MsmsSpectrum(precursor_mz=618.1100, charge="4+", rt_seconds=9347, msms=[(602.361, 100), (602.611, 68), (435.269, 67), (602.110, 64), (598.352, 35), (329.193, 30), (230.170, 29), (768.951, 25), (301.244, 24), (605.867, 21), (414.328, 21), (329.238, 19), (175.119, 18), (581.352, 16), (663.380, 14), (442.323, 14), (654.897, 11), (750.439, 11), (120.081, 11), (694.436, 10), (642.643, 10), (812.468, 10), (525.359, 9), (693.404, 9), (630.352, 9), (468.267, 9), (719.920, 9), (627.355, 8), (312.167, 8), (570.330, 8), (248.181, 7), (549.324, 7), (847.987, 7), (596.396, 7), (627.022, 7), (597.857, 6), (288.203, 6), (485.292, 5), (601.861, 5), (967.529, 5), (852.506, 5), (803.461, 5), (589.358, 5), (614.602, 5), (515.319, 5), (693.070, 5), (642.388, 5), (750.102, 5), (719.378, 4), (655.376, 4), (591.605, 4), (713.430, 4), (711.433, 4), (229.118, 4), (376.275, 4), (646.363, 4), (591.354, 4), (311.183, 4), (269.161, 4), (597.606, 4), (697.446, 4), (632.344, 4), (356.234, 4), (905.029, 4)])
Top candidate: [+229.1629]-VIM[+15.9949]ATNRIDILDSALLRPGR
Certainty: 0.99
Mods: a TMT 6/10/11-plex tag on the N-terminus and oxidation on M3
Chemical formula: C104[13C]4H190N31[15N]O31S
Monoisotopic mass: 2468.4100 Da
Intensity explained: 72%
Order not fixed by the main ion series: A4-T5, N6-R7, L11-D12, S13-A14, P18-G19
Peaks accounted for: y1 175.119, y3 329.193, y4 485.292, y6^2+ 356.234, y8^2+ 435.269, y10^2+ 549.324, y11^2+ 605.867, y12^2+ 663.380, y13^2+ 719.920, y15^3+ 570.330, b1 329.238, b2 442.323, b3 589.358, b9^2+ 630.352, y3-18 311.183, y3-17 312.167, y4-17 468.267, y5-17 581.352, y6-17 694.436, y8-17 852.506, y9-17 967.529, b3-64 525.359, b4-64 596.396, b4-18 642.388, b5-64 697.446, a1 301.244, a2 414.328, prec-64^4+ 602.110, tag ion 230.170, prec-64^4+ 13C 602.361, prec-64^4+ 13C2 602.611

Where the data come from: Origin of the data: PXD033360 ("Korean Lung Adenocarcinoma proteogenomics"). Sampled organism(s): Homo sapiens. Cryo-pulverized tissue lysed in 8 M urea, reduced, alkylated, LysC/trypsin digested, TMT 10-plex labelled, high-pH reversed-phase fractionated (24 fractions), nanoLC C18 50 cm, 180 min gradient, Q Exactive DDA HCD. Sample details: material: lung tissue; clinical group: never-smoker lung adenocarcinoma without EGFR or ALK alteration; extract: tryptic peptides, high-pH reversed-phase fraction, global proteome; fraction: 18. Digestion of the proteins employed trypsin. Instrument used: Q Exactive. Fragmentation used: HCD.